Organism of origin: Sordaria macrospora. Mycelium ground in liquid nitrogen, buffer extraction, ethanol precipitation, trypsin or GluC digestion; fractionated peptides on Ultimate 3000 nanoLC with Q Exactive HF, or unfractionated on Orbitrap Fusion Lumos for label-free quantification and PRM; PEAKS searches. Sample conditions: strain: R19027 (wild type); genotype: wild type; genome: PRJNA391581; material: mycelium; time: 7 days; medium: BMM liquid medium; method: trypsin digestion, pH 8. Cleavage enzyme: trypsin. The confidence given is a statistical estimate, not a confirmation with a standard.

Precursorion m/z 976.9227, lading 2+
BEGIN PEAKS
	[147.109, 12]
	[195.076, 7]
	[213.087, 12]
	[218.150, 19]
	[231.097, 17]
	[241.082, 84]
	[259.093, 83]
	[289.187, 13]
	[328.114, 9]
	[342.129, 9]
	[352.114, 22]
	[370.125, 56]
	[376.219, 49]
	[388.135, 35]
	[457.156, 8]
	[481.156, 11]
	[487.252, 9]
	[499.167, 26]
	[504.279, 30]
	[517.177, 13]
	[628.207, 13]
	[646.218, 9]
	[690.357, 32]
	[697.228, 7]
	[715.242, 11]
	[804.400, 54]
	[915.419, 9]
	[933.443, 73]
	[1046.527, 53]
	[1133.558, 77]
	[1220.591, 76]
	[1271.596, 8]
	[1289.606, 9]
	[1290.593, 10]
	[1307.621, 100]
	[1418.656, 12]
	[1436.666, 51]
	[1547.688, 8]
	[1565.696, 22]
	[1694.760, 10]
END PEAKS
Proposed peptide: EEEEESSSLENWQSAAK
How sure: very high
Mods: none; Molecular formula: C80H121N21O36; Mass error: +1.3 ppm; Backbone bonds with an ion: 14 of 16; Protein's organism: Sordaria macrospora; Neutral mass: 1951.831 Da
Fragment matches: 218.150 (y2), 231.097 (a2), 241.082 (b2-H2O), 259.093 (b2), 289.187 (y3), 370.125 (b3-H2O), 376.219 (y4), 388.135 (b3), 487.252 (y5-NH3), 499.167 (b4-H2O), 504.279 (y5), 517.177 (b4), 628.207 (b5-H2O), 646.218 (b5), 690.357 (y6), 715.242 (b6-H2O), 804.400 (y7), 933.443 (y8), 1046.527 (y9), 1133.558 (y10), 1220.591 (y11), 1289.606 (y12-H2O), 1290.593 (y12-NH3), 1307.621 (y12), 1418.656 (y13-H2O), 1436.666 (y13), 1547.688 (y14-H2O), 1565.696 (y14), 1694.760 (y15)